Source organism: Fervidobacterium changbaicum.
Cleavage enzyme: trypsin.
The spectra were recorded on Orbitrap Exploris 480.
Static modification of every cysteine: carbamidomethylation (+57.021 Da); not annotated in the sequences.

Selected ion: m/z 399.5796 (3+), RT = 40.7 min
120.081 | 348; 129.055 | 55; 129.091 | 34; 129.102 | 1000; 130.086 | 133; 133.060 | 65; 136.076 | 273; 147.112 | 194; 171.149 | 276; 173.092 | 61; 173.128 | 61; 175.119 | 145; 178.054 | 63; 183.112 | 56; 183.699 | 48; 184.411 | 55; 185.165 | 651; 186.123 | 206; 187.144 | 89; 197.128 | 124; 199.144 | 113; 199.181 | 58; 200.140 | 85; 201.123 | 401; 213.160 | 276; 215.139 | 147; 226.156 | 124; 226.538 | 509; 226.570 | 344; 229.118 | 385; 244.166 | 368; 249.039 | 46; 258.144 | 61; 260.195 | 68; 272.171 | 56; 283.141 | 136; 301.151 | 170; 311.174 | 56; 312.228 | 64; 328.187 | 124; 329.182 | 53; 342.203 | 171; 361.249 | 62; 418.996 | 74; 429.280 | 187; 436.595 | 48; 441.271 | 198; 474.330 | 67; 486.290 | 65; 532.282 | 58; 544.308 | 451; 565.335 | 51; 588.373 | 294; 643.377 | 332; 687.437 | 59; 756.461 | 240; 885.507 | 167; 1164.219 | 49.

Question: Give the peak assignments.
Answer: 129.102 [y(1)-H2O]; 130.086 [y(1)-NH3]; 147.112 [y(1)]; 185.165 [a(2)]; 213.160 [b(2)]; 226.156 [y(2)-H2O]; 244.166 [y(2)]; 301.151 [int(DGK)]; 312.228 [b(3)]; 328.187 [int(VVE)]; 342.203 [int(VEI)]; 429.280 [y(4)]; 441.271 [b(4)]; 544.308 [y(5)]; 643.377 [y(6)]; 756.461 [y(7)]; 885.507 [y(8)]

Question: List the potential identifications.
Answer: IVVEIVDGKPK
Est. probability: 99%